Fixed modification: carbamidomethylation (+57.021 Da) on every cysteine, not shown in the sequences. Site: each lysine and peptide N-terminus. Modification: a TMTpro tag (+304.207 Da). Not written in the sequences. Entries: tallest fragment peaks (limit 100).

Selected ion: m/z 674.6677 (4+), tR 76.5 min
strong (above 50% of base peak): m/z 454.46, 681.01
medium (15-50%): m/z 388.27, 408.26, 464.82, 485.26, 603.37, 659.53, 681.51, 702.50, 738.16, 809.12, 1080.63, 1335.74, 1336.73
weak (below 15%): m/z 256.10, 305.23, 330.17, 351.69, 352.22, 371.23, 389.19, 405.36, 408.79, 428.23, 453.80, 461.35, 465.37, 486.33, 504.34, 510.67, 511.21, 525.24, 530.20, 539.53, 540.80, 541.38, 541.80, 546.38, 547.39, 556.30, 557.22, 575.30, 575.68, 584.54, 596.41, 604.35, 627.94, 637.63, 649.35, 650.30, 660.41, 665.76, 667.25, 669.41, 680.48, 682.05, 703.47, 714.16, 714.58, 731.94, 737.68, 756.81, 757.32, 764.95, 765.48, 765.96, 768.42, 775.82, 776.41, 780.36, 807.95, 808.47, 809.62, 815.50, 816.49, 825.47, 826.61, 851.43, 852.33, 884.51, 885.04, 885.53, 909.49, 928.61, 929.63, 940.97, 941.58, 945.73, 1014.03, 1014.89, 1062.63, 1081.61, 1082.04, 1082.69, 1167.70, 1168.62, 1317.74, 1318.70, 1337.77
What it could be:
- AAGVVLLKPASPGTGVIAGGPVR, probability 99%
Modified residues: only the fixed ones
Elemental formula: C110[13C]14H213N29[15N]4O32
Precursor error: +0.4 ppm
Share of listed intensity explained: 50%
Backbone bonds with an ion: 15 of 22
From protein: Small ribosomal subunit protein uS5 (rpsE, A0ABY3WLP6)
Protein positions: 113-135
Organism: Streptomyces formicae
Observed mass: 2694.642 Da
Assigned peaks: 351.69 (b5 2+) | 371.23 (y3) | 408.26 (b6 2+) | 428.23 (y4) | 464.82 (b7 2+) | 485.26 (y5) | 504.34 (b3) | 540.80 (y12 2+) | 556.30 (y6) | 557.22 (y6 13C) | 584.54 (y13 2+) | 603.37 (b4) | 604.35 (b4 13C) | 659.53 (y15-H2O 2+ or y18-H2O 3+) | 669.41 (y7) | 681.01 (b8 2+) | 702.50 (b5) | 703.47 (b5 13C) | 764.95 (b10 2+) | 768.42 (y8) | 808.47 (y9-NH3 or b11 2+) | 815.50 (b6) | 816.49 (b6 13C) | 825.47 (y9) | 826.61 (y9 13C) | 884.51 (y16 2+) | 928.61 (b7) | 929.63 (b7 13C) | 940.97 (y17 2+) | 1080.63 (y12) | 1081.61 (y12 13C) | 1167.70 (y13) | 1168.62 (y13 13C) | 1317.74 (y15-H2O) | 1335.74 (y15) | 1336.73 (y15 13C)

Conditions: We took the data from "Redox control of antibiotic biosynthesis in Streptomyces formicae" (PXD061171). The sample under study is from Streptomyces formicae. Experimental condition: material: whole-cell biomass; medium: SFM agar; time: 5 days growth. Protease used: trypsin. For these measurements the instrument was Orbitrap Eclipse and fragmentation was done by CID. MS2 resolution: low (0.5 m/z tolerance).